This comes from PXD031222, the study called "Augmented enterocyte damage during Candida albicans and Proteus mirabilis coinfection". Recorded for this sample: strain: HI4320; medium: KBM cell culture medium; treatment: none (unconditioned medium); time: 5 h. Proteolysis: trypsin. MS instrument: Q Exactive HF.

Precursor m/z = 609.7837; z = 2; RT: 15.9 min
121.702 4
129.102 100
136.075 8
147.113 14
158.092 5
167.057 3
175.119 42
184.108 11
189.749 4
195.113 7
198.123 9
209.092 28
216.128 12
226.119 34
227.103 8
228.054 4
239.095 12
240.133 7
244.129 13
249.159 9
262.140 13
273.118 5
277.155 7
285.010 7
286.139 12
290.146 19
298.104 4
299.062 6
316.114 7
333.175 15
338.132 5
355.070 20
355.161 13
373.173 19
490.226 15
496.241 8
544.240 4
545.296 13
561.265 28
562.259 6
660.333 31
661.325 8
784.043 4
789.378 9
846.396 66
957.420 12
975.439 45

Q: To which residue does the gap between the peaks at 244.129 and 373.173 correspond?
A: The interval measures 129.044 and matches glutamate (E), residue mass 129.043.

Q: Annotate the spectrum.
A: 175.119 -> y1 +R | 290.146 -> y2 +D | 490.226 -> y4 +AE | 561.265 -> y5 +A | 660.333 -> y6 +V | 789.378 -> y7 +E | 846.396 -> y8 +G | 975.439 -> y9 +E | 244.129 -> b2 +DK | 373.173 -> b3 +E | 158.092 -> y1-NH3 | 273.118 -> y2-NH3 | 544.240 -> y5-NH3 | 957.420 -> y9-H2O | 226.119 -> b2-H2O | 227.103 -> b2-NH3 | 355.161 -> b3-H2O | 286.139 -> int(GEV) | 298.104 -> int(EGE-H2O) | 316.114 -> int(EGE)

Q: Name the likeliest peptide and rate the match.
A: DKEGEVAAEDR
Match confidence: very high, 99%

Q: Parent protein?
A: Trigger factor (tig, B4EU52, Proteus mirabilis), residues 153 to 163.